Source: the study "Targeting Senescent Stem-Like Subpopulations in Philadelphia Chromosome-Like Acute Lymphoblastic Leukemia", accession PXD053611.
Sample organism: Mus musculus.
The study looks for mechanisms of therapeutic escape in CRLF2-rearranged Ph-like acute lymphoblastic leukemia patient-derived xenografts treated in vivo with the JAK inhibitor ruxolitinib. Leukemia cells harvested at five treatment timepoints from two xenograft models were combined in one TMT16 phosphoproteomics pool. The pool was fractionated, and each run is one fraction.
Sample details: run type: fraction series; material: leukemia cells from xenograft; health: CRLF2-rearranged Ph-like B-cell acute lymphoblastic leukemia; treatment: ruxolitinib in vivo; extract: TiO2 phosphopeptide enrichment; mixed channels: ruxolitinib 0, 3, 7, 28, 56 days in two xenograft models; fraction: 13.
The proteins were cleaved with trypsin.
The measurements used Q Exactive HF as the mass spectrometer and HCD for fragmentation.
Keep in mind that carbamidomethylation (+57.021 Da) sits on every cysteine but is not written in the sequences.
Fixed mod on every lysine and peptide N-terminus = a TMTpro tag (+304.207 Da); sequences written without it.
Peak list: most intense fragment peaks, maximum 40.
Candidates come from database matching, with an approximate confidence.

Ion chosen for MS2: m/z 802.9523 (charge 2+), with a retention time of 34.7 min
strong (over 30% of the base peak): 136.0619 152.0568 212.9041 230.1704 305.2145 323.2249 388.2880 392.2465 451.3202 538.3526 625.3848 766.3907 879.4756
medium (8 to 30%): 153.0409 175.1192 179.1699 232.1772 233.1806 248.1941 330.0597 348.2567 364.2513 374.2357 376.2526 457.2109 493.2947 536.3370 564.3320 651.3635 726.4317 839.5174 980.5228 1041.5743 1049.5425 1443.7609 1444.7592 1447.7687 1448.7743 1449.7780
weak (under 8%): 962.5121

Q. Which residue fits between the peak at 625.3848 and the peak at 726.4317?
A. Between the peaks lies a gap of 101.0469, matching threonine (T), for which the residue mass is 101.0477.

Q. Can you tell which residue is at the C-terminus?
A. Lysine, written K.

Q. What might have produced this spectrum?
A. STASDLTSSK
Confidence: 0.99
Alternatives: n/a

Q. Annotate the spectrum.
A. 766.3907: b5, 305.2145: intact tag, 451.3202: y1, 625.3848: y3, 392.2465: b1, 538.3526: y2, 879.4756: b6, 726.4317: y4, 839.5174: y5, 564.3320: b3, 493.2947: b2, 1041.5743: y7, 980.5228: b7, 364.2513: a1, 651.3635: b4, 536.3370: a3, 1049.5425: b8-18, 962.5121: b7-18

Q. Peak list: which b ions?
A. b1, b2, b3, b4, b5, b6 and b7.

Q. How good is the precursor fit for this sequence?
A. m/z calculated: 802.9530. Resulting error: -0.8 ppm.